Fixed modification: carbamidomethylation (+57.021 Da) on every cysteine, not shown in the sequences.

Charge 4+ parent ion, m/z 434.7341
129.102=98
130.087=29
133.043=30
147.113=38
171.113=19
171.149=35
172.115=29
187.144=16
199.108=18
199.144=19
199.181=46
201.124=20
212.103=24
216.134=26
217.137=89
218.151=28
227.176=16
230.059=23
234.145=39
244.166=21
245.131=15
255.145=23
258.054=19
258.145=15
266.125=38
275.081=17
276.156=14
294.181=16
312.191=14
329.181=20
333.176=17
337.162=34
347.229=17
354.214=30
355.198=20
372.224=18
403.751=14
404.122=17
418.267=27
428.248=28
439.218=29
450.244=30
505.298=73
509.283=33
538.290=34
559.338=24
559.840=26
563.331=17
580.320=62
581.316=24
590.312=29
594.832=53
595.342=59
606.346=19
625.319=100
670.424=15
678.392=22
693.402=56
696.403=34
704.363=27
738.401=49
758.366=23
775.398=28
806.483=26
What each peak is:
| m/z | ion |
|---|---|
| 147.113 | y1 |
| 244.166 | y2 |
| 372.224 | y3 |
| 509.283 | y4 |
| 255.145 | y4++ |
| 580.320 | y5 |
| 693.402 | y6 |
| 806.483 | y7 |
| 403.751 | y7++ |
| 559.338 | y10++ |
| 275.081 | b2 |
| 404.122 | b3 |
| 129.102 | y1-H2O |
| 130.087 | y1-NH3 |
| 354.214 | y3-H2O |
| 355.198 | y3-NH3 |
| 258.054 | b2-NH3 |
| 133.043 | a1 |
| 294.181 | int PTI-H2O |
| 312.191 | int PTI |
| 337.162 | int AHQ |
| 450.244 | int LAHQ |
| 559.840 | y10++ 13C |
Interpretation: CNESKPTILLAHQPK [very strong, 99%]
Modifications: only the fixed ones
Chemical formula: C75H126N22O23S
Calculated mass: 1734.9087 Da
Precursor error: -0.8 ppm
Matched intensity: 35%
Cleavages seen: 10 of 14
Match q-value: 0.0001
Residues whose order the peaks leave open: C1-N2, S4-K5, P6-I8
Likely also present: VVASAVANGSLDAK, charge 3, m/z 434.57; its peaks: b2 199.144, y2 218.151, y3 333.176, b5 428.248, y6 590.312, y8 775.398

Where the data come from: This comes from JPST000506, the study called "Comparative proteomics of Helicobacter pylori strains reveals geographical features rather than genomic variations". The protein sample was treated with trypsin for digestion.